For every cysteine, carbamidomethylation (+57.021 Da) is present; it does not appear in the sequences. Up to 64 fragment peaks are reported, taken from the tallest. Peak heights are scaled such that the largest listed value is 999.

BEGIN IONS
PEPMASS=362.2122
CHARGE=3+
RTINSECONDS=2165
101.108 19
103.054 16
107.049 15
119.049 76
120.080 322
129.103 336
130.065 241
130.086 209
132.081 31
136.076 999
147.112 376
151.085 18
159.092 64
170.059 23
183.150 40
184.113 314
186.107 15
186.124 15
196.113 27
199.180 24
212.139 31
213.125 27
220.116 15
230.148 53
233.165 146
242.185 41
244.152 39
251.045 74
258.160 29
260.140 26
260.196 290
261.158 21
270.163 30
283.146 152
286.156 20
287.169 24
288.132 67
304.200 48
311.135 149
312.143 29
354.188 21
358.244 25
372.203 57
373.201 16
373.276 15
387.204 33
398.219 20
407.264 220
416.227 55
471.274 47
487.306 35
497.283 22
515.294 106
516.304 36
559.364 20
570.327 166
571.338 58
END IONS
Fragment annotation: 147.112 is y1 +K | 260.196 is y2 +L | 407.264 is y3 +F | 570.327 is y4 +Y | 230.148 is b2 +KT | 416.227 is b3 +W | 515.294 is b4 +V | 129.103 is y1-H2O | 130.086 is y1-NH3 | 242.185 is y2-H2O | 212.139 is b2-H2O | 213.125 is b2-NH3 | 398.219 is b3-H2O | 497.283 is b4-H2O | 101.108 is a1 | 233.165 is internal-FL-CO | 260.140 is internal-TW-CO | 261.158 is internal-FL | 288.132 is internal-TW | 311.135 is internal-YF | 387.204 is internal-TWV | 120.080 is Imm-F | 136.076 is Imm-Y | 159.092 is Imm-W
Sequence: KTWVYFLK
Confidence: 99%
Mods: none
Chemical formula: C56H81N11O11
Precursor mass error: +2.8 ppm
Share of listed intensity explained: 70%
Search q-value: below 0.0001
Measured neutral mass: 1083.615 Da

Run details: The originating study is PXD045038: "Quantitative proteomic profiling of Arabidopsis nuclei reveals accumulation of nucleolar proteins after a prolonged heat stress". Species sampled: Arabidopsis thaliana. enzyme=trypsin. The peptides were measured on Q Exactive Plus.